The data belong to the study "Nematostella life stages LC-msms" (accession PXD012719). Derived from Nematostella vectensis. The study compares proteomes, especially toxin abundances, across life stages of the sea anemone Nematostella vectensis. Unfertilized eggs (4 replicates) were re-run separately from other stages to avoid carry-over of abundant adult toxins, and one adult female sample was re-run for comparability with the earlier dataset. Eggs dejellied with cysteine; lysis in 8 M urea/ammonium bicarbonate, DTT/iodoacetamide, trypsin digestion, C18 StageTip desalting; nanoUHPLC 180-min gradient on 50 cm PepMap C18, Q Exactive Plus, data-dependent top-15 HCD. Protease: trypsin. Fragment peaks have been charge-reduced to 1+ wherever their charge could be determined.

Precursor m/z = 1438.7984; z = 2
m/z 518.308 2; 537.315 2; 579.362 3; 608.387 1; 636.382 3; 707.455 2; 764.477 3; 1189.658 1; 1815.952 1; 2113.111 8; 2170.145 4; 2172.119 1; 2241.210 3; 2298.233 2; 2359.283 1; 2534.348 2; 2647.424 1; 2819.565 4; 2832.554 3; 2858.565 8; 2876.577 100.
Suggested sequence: TKLH(cam)VKPSISTFTLGQVNVHNPFVR
Match probability: 35%
Ion assignments:
  518.308 y4
  537.315 b4
  608.387 a5
  636.382 b5
  764.477 b6
  1815.952 y16
  2113.111 y19
  2241.210 y20
  2359.283 b21
  2534.348 y22
  2647.424 y23
  2876.577 precursor